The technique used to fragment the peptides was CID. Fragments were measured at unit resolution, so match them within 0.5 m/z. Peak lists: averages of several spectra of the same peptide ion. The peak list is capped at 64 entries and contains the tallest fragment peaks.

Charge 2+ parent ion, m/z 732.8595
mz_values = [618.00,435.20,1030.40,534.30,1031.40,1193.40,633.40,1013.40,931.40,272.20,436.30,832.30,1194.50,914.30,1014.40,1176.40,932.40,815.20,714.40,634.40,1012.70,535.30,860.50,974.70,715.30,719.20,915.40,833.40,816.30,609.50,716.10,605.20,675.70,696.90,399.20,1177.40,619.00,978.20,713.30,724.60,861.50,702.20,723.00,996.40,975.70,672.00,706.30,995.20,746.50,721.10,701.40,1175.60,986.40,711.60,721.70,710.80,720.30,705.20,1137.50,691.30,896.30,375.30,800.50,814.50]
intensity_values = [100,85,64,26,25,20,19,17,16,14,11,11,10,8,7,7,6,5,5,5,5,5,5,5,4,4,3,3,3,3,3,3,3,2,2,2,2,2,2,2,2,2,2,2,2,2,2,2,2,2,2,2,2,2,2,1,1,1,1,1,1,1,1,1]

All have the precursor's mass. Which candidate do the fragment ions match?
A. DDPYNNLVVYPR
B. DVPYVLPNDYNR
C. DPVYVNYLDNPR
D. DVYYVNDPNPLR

A; DDPYNNLVVYPR.

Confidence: 0.99
Peak identities:
- 272.20: y2
- 435.20: y3
- 436.30: y3+i
- 534.30: y4
- 535.30: y4+i
- 605.20: b5
- 618.00: y10^2
- 633.40: y5
- 634.40: y5+i
- 702.20: b6-17
- 719.20: b6
- 720.30: b6+i
- 832.30: b7
- 833.40: b7+i
- 860.50: y7
- 861.50: y7+i
- 914.30: b8-17
- 915.40: b8-17+i
- 931.40: b8
- 932.40: b8+i
- 1013.40: b9-17
- 1014.40: b9-17+i
- 1030.40: b9
- 1031.40: b9+i
- 1193.40: b10
- 1194.50: b10+i